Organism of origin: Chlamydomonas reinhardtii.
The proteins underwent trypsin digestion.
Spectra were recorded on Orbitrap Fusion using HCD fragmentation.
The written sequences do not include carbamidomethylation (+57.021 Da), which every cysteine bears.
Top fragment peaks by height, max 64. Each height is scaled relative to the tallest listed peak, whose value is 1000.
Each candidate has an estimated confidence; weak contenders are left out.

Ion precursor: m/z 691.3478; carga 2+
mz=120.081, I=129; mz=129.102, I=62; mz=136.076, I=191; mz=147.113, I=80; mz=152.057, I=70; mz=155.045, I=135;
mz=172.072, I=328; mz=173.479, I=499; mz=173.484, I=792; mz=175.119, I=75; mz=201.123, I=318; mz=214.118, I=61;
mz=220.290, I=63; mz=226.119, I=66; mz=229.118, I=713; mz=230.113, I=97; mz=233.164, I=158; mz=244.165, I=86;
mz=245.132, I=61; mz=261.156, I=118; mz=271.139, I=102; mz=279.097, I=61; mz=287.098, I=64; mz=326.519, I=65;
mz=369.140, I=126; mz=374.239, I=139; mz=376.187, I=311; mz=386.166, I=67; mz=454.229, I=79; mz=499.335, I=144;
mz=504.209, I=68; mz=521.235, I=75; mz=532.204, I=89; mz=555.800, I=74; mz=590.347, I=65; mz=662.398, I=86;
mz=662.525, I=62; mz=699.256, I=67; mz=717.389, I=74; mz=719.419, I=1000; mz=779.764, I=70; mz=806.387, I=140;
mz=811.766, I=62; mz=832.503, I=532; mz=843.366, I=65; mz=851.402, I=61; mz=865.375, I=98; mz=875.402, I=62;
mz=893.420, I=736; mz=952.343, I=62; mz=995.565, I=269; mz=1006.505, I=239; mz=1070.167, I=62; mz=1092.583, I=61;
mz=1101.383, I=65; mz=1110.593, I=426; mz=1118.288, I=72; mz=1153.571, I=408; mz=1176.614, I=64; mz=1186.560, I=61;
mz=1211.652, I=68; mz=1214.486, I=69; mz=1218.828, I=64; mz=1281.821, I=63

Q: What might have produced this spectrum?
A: VEFLSSSEEINK, 99%

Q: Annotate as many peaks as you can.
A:
mz,ion
147.113,y(1)
261.156,y(2)
374.239,y(3)
806.387,y(7)
893.420,y(8)
1006.505,y(9)
1153.571,y(10)
229.118,b(2)
376.187,b(3)
129.102,y(1)-18
875.402,y(8)-18
201.123,a(2)
120.081,imm(F)
Probably co-isolated: GNVDYLGYVRPK (2+), giving b(2) 172.072, y(2) 244.165, b(3) 271.139, b(4) 386.166, y(4) 499.335, y(5) 662.398, y(6) 719.419, y(7) 832.503, y(8) 995.565, y(9) 1110.593